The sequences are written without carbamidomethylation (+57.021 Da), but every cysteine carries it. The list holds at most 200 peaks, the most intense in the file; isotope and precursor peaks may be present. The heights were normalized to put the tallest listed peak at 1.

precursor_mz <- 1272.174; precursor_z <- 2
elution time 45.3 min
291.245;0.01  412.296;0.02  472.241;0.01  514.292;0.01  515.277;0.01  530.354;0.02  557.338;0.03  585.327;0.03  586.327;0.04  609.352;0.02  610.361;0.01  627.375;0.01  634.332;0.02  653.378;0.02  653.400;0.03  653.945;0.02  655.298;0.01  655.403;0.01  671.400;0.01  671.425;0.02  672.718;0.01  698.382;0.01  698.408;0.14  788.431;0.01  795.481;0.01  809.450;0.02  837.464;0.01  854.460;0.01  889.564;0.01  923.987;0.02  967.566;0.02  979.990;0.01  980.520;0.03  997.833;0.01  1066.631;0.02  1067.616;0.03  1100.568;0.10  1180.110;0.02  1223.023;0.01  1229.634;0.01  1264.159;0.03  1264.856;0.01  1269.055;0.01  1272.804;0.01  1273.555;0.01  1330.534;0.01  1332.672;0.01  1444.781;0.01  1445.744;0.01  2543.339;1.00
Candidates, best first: {"IASAEILPTAVFTEPNTGSDLGALR": "good"}
Molecular formula: C112H183N29O38
Theoretical neutral mass: 2542.3279 Da
Cleavages seen: 7 of 24
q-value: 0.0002
Source protein: Acyl-CoA dehydrogenase (CCNA_03184, A0A0H3CAZ0)
Taxon: Caulobacter vibrioides
Precursor neutral mass: 2542.333 Da
Residues whose order the peaks leave open: I1-A2, S3-E5, P8-V11, F12-E14, P15-T17, G18-R25
Assignments: 788.431 y8, 1100.568 y11 +PNT, 1180.110 y23++, 472.241 b5, 585.327 b6 +I, 698.408 b7 +L, 1066.631 b11, 2543.339 precursor

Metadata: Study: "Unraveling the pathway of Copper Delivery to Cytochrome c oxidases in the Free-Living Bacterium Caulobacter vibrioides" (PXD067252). The specimen is from Caulobacter vibrioides NA1000. Washed cell pellets lysed by pressure disruption with 0.01% SDS; FASP with DTT/iodoacetamide and overnight trypsin digestion; nanoElute C18 25 cm nano-LC coupled to timsTOF Pro, DDA-PASEF, Mascot search. Sample conditions: strain: NA1000; material: whole cells. Protein cleavage by trypsin. Spectrometer: timsTOF Pro.